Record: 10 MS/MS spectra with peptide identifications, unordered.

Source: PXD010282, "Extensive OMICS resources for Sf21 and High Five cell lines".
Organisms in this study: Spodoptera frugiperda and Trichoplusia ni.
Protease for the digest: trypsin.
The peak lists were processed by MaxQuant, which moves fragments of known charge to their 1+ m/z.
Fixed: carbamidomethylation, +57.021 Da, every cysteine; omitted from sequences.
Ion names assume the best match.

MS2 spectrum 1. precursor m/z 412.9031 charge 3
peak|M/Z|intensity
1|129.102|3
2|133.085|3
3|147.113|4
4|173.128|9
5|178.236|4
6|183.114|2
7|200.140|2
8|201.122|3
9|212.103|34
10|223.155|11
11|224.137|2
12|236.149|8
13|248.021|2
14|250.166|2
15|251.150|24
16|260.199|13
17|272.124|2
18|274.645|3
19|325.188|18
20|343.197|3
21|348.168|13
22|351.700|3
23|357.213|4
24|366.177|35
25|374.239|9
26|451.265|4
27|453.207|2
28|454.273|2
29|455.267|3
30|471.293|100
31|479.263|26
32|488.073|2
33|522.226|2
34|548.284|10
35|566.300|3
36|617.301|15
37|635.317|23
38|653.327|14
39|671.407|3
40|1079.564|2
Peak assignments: 147.11 -> y1 | 260.20 -> y2 | 374.24 -> y3 | 471.29 -> y4 | 236.15 -> y4^2+ | 671.41 -> y6 | 251.15 -> b2 | 366.18 -> b3 | 479.26 -> b4 | 566.30 -> b5 | 653.33 -> b6 | 129.10 -> y1-18 | 357.21 -> y3-17 | 454.27 -> y4-17 | 348.17 -> b3-18 | 548.28 -> b5-18 | 274.65 -> b5-18^2+ | 635.32 -> b6-18 | 223.16 -> a2 | 451.27 -> a4 | 173.13 -> int LS-28 | 183.11 -> int LS-18 | 201.12 -> int LS | 212.10 -> int PN | 325.19 -> int IPN
Assignment: HLDLSSIPNLK, probability 99%
Mods: none
Precursor mass error: +0.1 ppm
Precursor neutral mass: 1235.687 Da
Residues the ladder does not order: H1-L2

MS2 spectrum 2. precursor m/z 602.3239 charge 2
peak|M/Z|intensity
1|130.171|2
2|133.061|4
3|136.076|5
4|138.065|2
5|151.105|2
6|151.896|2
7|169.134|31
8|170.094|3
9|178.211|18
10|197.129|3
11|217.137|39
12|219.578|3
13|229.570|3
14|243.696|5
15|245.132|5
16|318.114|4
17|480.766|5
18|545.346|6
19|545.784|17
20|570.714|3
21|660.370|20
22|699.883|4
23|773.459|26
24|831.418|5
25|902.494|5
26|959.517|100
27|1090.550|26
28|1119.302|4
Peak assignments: 545.35 -> y4 | 660.37 -> y5 | 773.46 -> y6 | 902.49 -> y7 | 959.52 -> y8 | 1090.55 -> y9 | 545.78 -> y9^2+ | 245.13 -> b2 | 217.14 -> a2 | 318.11 -> int MGE
Assignment: LMGEIDELRK, probability 99%
Mods: none
Precursor mass error: +0.3 ppm
Precursor neutral mass: 1202.633 Da
Residues the ladder does not order: E7-K10

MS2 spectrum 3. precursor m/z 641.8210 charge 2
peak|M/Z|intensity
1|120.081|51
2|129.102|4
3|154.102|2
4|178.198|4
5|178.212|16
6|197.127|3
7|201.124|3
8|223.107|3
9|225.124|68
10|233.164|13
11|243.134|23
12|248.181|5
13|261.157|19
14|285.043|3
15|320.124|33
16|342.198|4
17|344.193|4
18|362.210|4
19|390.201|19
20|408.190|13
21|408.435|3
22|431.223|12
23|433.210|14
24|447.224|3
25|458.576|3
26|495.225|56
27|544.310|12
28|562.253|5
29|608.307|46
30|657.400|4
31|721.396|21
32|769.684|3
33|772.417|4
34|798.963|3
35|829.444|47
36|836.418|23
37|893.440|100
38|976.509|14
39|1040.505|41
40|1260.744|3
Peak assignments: 261.16 -> y2 | 408.19 -> y3 | 495.23 -> y4 | 608.31 -> y5 | 721.40 -> y6 | 836.42 -> y7 | 893.44 -> y8 | 1040.51 -> y9 | 243.13 -> b2 | 390.20 -> b3 | 447.22 -> b4 | 562.25 -> b5 | 129.10 -> y1-18 | 344.19 -> y3-64 | 431.22 -> y4-64 | 544.31 -> y5-64 | 772.42 -> y7-64 | 829.44 -> y8-64 | 976.51 -> y9-64 | 225.12 -> b2-18 | 362.21 -> a3 | 201.12 -> int LS | 320.12 -> int FGD | 433.21 -> int LFGD | 120.08 -> imm. F
Assignment: (ac)-SLFGDILSM(ox)NK, probability 99%
Mods: acetylation on the N-terminus and oxidation on M9
Precursor mass error: -0.0 ppm
Precursor neutral mass: 1281.627 Da
Residues the ladder does not order: S1-L2, N10-K11

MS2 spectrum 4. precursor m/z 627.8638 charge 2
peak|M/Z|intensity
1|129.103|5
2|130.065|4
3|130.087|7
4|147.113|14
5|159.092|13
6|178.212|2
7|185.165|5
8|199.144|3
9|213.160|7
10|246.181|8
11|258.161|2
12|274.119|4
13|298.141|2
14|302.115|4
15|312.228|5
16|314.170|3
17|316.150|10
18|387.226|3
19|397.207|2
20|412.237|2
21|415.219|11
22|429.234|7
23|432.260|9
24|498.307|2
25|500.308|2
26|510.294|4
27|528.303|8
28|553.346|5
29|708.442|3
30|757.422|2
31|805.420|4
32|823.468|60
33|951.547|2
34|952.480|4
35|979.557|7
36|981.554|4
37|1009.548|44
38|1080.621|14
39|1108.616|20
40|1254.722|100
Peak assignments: 147.11 -> y1 | 246.18 -> y2 | 432.26 -> y3 | 757.42 -> y6 | 213.16 -> b2 | 498.31 -> b4 | 708.44 -> b6 | 823.47 -> b7 | 412.24 -> b7^2+ | 1009.55 -> b8 | 1108.62 -> b9 | 129.10 -> y1-18 | 130.09 -> y1-17 | 185.17 -> a2 | 981.55 -> a8 | 1080.62 -> a9 | 1254.72 -> p | 274.12 -> int DW-28 | 302.12 -> int DW | 159.09 -> imm. W
Assignment: VLREPLDWVK, probability 99%
Mods: none
Precursor mass error: -0.1 ppm
Precursor neutral mass: 1253.713 Da
Residues the ladder does not order: V1-L2, R3-E4, P5-L6

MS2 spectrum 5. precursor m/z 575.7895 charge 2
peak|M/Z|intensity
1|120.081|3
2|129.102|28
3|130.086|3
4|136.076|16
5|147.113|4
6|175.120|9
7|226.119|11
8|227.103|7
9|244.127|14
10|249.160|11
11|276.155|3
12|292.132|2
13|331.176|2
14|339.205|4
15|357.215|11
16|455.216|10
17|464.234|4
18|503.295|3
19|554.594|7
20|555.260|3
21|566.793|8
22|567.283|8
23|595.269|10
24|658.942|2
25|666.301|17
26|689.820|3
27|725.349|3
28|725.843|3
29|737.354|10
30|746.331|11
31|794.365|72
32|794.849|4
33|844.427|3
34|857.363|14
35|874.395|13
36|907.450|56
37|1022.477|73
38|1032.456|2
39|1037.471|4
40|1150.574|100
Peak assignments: 175.12 -> y1 | 464.23 -> y4 | 595.27 -> y5 | 666.30 -> y6 | 737.35 -> y7 | 794.37 -> y8 | 907.45 -> y9 | 1022.48 -> y10 | 244.13 -> b2 | 357.22 -> b3 | 226.12 -> b2-18 | 227.10 -> b2-17 | 339.21 -> b3-18 | 566.79 -> p-18^2+ | 567.28 -> p-17^2+ | 1150.57 -> p
Assignment: KDIGAAMGTMR, probability 99%
Mods: none
Precursor mass error: +0.9 ppm
Precursor neutral mass: 1149.564 Da
Residues the ladder does not order: G8-M10

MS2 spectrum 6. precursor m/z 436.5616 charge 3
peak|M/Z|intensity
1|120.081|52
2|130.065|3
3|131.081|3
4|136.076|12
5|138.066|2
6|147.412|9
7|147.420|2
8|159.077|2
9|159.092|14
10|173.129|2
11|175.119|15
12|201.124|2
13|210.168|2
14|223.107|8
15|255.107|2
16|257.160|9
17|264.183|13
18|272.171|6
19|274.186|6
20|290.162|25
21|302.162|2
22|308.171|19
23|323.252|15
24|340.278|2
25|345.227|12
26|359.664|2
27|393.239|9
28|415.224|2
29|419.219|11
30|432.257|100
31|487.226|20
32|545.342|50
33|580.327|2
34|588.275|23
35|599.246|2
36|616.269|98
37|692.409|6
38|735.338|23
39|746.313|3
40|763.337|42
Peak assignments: 175.12 -> y1 | 274.19 -> y2 | 345.23 -> y3 | 432.26 -> y4 | 545.34 -> y5 | 692.41 -> y6 | 487.23 -> b4 | 616.27 -> b5 | 763.34 -> b6 | 257.16 -> y2-17 | 255.11 -> b2-17 | 599.25 -> b5-17 | 746.31 -> b6-17 | 588.28 -> a5 | 735.34 -> a6 | 131.08 -> int SA-28 | 159.08 -> int SA | 173.13 -> int IS-28 | 201.12 -> int IS | 120.08 -> imm. F
Assignment: DRTNEFISAVR, probability 99%
Mods: none
Precursor mass error: +0.0 ppm
Precursor neutral mass: 1306.663 Da
Residues the ladder does not order: D1-N4

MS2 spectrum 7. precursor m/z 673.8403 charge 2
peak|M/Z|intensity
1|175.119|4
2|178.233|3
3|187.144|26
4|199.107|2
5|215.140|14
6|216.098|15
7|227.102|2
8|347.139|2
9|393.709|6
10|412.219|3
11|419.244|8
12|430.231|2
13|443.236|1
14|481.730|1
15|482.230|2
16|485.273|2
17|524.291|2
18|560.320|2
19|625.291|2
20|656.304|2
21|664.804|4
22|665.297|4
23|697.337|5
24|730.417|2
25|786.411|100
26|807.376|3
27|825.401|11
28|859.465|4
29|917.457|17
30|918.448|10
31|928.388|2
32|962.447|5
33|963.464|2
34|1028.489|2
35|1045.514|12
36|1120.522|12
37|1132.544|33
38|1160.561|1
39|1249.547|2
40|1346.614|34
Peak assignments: 175.12 -> y1 | 560.32 -> y5 | 786.41 -> y7 | 393.71 -> y7^2+ | 917.46 -> y8 | 1045.51 -> y9 | 1132.54 -> y10 | 215.14 -> b2 | 430.23 -> b4 | 1028.49 -> y9-17 | 412.22 -> b4-18 | 187.14 -> a2 | 199.11 -> int PE-28 | 216.10 -> int SQ | 227.10 -> int PE | 347.14 -> int SQM
Assignment: TLSQMPENTLGR, probability 99%
Mods: none
Precursor mass error: +0.0 ppm
Precursor neutral mass: 1345.666 Da
Residues the ladder does not order: T1-L2, P6-E7, N8-G11

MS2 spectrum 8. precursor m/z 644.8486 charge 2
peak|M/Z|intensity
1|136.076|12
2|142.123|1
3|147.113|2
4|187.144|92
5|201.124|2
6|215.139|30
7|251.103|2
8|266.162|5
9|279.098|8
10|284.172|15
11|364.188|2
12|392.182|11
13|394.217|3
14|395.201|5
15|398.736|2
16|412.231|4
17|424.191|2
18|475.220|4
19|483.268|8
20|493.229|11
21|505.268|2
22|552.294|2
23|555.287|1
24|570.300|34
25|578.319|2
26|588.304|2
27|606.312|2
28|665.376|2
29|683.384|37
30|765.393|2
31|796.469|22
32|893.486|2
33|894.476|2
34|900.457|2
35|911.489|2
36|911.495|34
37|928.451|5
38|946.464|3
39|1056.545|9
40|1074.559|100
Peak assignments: 147.11 -> y1 | 284.17 -> y2 | 412.23 -> y3 | 483.27 -> y4 | 570.30 -> y5 | 683.38 -> y6 | 796.47 -> y7 | 398.74 -> y7^2+ | 911.50 -> y8 | 1074.56 -> y9 | 215.14 -> b2 | 493.23 -> b4 | 606.31 -> b5 | 266.16 -> y2-18 | 394.22 -> y3-18 | 395.20 -> y3-17 | 552.29 -> y5-18 | 665.38 -> y6-18 | 893.49 -> y8-18 | 894.48 -> y8-17 | 1056.55 -> y9-18 | 475.22 -> b4-18 | 588.30 -> b5-18 | 187.14 -> a2 | 578.32 -> a5 | 201.12 -> int IS | 251.10 -> int YD-28 | 279.10 -> int YD | 392.18 -> int IYD | 424.19 -> int SAQH | 505.27 -> int IYDI | 136.08 -> imm. Y
Assignment: TIYDIISAQHK, probability 99%
Mods: none
Precursor mass error: +0.3 ppm
Precursor neutral mass: 1287.683 Da
Residues the ladder does not order: T1-I2

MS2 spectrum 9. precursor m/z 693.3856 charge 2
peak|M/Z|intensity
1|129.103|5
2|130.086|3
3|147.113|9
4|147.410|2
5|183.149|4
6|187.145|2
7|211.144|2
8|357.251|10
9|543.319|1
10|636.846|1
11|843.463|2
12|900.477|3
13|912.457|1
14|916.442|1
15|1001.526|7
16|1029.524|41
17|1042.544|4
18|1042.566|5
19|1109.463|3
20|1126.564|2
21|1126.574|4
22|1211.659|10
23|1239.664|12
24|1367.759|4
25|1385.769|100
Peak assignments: 147.11 -> y1 | 357.25 -> y3 | 543.32 -> y5 | 636.85 -> y11^2+ | 843.46 -> b7 | 900.48 -> b8 | 1029.52 -> b9 | 1126.57 -> b10 | 1239.66 -> b11 | 129.10 -> y1-18 | 130.09 -> y1-17 | 187.15 -> a2 | 1001.53 -> a9 | 1211.66 -> a11 | 1385.77 -> p
Assignment: LTELRTEGEPIK, probability 99%
Mods: none
Precursor mass error: +0.3 ppm
Precursor neutral mass: 1384.757 Da
Residues the ladder does not order: T2-E7

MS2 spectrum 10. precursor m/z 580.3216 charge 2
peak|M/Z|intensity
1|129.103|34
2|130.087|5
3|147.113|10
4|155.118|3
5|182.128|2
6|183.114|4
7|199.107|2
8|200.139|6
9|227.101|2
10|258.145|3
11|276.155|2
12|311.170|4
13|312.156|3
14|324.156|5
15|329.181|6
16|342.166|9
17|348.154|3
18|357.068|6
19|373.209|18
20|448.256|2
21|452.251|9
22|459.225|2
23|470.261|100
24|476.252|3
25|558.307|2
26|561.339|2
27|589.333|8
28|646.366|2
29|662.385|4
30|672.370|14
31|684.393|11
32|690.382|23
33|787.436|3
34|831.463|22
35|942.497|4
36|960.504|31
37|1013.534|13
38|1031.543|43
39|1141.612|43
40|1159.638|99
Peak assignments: 147.11 -> y1 | 276.16 -> y2 | 373.21 -> y3 | 470.26 -> y4 | 684.39 -> y6 | 831.46 -> y7 | 960.50 -> y8 | 1031.54 -> y9 | 200.14 -> b2 | 329.18 -> b3 | 476.25 -> b4 | 589.33 -> b5 | 690.38 -> b6 | 787.44 -> b7 | 1013.53 -> b9 | 129.10 -> y1-18 | 130.09 -> y1-17 | 258.15 -> y2-18 | 452.25 -> y4-18 | 942.50 -> y8-18 | 182.13 -> b2-18 | 183.11 -> b2-17 | 311.17 -> b3-18 | 312.16 -> b3-17 | 459.23 -> b4-17 | 672.37 -> b6-18 | 448.26 -> a4 | 561.34 -> a5 | 662.39 -> a6 | 1159.64 -> p | 199.11 -> int TP | 227.10 -> int PE | 324.16 -> int PPE | 348.15 -> int AEF
Assignment: KAEFLTPPEK, probability 99%
Mods: none
Precursor mass error: +0.1 ppm
Precursor neutral mass: 1158.629 Da
Residues the ladder does not order: none